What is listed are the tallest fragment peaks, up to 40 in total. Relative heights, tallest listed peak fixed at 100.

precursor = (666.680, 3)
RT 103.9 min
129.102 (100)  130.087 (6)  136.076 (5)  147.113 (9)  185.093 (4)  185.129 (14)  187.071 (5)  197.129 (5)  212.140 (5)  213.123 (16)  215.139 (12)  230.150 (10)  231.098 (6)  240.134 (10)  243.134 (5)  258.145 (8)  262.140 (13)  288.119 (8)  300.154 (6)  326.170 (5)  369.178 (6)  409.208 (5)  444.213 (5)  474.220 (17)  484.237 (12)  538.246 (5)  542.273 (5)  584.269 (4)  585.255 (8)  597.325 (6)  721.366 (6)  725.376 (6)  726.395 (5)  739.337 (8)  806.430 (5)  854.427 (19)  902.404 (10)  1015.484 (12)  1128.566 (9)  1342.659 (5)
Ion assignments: a1 at 129.10, y4 at 474.22, y2 at 262.14, y8 at 1015.48, a2 at 230.15, y7 at 902.40, b2-H2O at 240.13, y9 at 1128.57, y1 at 147.11, b2 at 258.15, y6 at 739.34, int TEG at 288.12, y5-NH3 at 585.26, int TE at 231.10, int EGL at 300.15, y12^2 at 721.37, y1-NH3 at 130.09, b3-H2O at 369.18, y11 at 1342.66, int EG at 187.07, int LYHQ at 542.27, immonium Y at 136.08, y14^2 at 806.43, b4 at 444.21, y5-H2O at 584.27
Peptide: [Carbamidomethyl]-VTEGLVDVILYHQPDDK
P(correct): 70%
Runners-up: none

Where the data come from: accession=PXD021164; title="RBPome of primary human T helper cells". Organism: Homo sapiens. Sample conditions: material: CD4+ T helper cells (TH0 culture); treatment: UV crosslinking; extract: oligo-dT RNA interactome capture eluate, RNase treated. Digested with trypsin. The instrument in this experiment was Q Exactive HF; ions were fragmented by HCD.